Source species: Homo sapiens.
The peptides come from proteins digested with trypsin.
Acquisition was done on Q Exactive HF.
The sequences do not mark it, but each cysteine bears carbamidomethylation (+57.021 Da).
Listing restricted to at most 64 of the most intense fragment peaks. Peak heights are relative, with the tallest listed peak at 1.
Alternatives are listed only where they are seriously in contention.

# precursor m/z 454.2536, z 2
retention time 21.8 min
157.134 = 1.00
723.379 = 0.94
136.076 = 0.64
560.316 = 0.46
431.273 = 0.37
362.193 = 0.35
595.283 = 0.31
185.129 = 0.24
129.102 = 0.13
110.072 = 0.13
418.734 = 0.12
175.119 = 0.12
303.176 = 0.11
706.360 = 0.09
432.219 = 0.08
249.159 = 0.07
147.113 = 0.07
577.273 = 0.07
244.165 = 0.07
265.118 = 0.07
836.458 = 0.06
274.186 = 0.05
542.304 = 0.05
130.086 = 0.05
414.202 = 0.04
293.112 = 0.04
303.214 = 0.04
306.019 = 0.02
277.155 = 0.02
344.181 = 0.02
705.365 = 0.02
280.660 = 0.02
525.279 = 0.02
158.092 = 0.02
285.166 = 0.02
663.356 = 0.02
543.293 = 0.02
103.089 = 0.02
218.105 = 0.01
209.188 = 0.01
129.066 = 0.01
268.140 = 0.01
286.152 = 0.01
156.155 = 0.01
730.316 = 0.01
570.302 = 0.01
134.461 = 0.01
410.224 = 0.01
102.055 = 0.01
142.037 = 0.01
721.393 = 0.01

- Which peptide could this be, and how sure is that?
  - ALYEQRK | high

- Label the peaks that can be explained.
  157.134 → a2
723.379 → y5
136.076 → imm Y
560.316 → y4
431.273 → y3
362.193 → y5^2+
185.129 → b2
129.102 → y1-18
418.734 → y6^2+
249.159 → internal-LY-28
147.113 → y1
577.273 → internal-YEQR
265.118 → internal-YE-28
836.458 → y6
542.304 → y4-18
130.086 → y1-17
293.112 → internal-YE
303.214 → y2
277.155 → internal-LY
705.365 → y5-18
280.660 → y4^2+
285.166 → internal-QR
543.293 → y4-17
410.224 → y6-17^2+
102.055 → imm E